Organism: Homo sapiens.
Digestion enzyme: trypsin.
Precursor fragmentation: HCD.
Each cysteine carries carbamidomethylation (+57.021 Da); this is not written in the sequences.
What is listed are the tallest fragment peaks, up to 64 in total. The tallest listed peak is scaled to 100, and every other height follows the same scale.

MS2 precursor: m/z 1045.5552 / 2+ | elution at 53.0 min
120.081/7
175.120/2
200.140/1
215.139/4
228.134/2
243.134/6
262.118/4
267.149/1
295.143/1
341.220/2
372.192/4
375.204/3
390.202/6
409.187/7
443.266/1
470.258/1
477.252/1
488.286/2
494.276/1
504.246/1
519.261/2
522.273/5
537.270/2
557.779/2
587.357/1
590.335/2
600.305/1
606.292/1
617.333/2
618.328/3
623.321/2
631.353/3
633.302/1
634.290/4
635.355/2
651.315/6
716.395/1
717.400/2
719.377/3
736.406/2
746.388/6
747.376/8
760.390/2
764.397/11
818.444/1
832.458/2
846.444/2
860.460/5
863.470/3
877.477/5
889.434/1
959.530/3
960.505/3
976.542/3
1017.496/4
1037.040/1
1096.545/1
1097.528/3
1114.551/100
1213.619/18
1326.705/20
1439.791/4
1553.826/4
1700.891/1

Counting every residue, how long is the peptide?
Residue count: 18.

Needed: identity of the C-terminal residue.
R (arginine).

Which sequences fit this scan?
EIFFNILVPGAEEAQKER
Match confidence: 99%

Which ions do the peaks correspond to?
- 120.08: imm. F
- 175.12: y1
- 200.14: NI-28 internal
- 215.14: a2
- 228.13: NI internal
- 243.13: b2
- 262.12: FN internal
- 267.15: FF-28 internal
- 295.14: FF internal
- 341.22: NIL internal
- 372.19: b3-18
- 375.20: FNI internal
- 390.20: b3
- 409.19: FFN internal
- 488.29: FNIL internal
- 519.26: b4-18
- 522.27: IFFN internal
- 537.27: b4
- 557.78: y10(2+)
- 623.32: a5
- 631.35: y5
- 633.30: b5-18
- 634.29: b5-17
- 651.32: b5
- 736.41: a6
- 746.39: b6-18
- 747.38: b6-17
- 760.39: y6
- 764.40: b6
- 860.46: b7-17
- 877.48: b7
- 889.43: y7
- 959.53: b8-17
- 976.54: b8
- 1017.50: y9
- 1037.04: precursor-17(2+)
- 1096.55: y10-18
- 1097.53: y10-17
- 1114.55: y10
- 1213.62: y11
- 1326.71: y12
- 1439.79: y13
- 1553.83: y14
- 1700.89: y15

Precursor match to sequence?
Calc. m/z 1045.5495, error +5.5 ppm.

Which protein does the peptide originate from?
Protein OS-9 (OS9, Q13438), residues 620 to 637.